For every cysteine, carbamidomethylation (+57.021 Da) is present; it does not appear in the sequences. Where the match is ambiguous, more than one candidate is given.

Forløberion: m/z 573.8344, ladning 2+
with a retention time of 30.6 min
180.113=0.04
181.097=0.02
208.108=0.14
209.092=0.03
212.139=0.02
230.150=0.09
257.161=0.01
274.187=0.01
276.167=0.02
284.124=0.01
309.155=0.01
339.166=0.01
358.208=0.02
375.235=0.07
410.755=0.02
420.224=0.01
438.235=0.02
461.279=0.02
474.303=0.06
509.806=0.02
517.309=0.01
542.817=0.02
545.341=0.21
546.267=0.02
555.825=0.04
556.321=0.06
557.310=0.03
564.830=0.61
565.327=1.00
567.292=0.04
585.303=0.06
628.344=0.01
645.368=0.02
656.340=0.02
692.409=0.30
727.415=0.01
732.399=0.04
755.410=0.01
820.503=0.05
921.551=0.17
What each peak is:
m/z 274.187: y2 +VR
m/z 375.235: y3 +T
m/z 474.303: y4 +V
m/z 545.341: y5 +A
m/z 692.409: y6 +F
m/z 820.503: y7 +K
m/z 410.755: y7^2+
m/z 921.551: y8 +T
m/z 461.279: y8^2+
m/z 509.806: y9^2+ +P
m/z 257.161: y2-NH3
m/z 358.208: y3-NH3
m/z 208.108: b2-H2O
m/z 209.092: b2-NH3
m/z 309.155: b3-H2O
m/z 438.235: b4-NH3
m/z 585.303: b5-NH3
m/z 656.340: b6-NH3
m/z 755.410: b7-NH3
m/z 564.830: parent-H2O^2+
m/z 565.327: parent-NH3^2+
m/z 212.139: internal TK-H2O
m/z 230.150: internal TK
Peptide call: QPTKFAVTVR, probability 0.99
Share of listed intensity explained: 88%
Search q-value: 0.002
Protein: NADH-ubiquinone oxidoreductase B14 subunit-like protein (CTHT_0023140, G0S4Q3)
Location: 4-13
Organism: Chaetomium thermophilum

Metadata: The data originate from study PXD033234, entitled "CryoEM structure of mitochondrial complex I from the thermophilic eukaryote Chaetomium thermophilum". The sample originates from Thermochaetoides thermophila. Recorded for this sample: material: purified mitochondrial complex I. Peptides were produced with trypsin as the protease. Tandem mass spectra were obtained on Orbitrap Fusion Lumos by means of HCD fragmentation.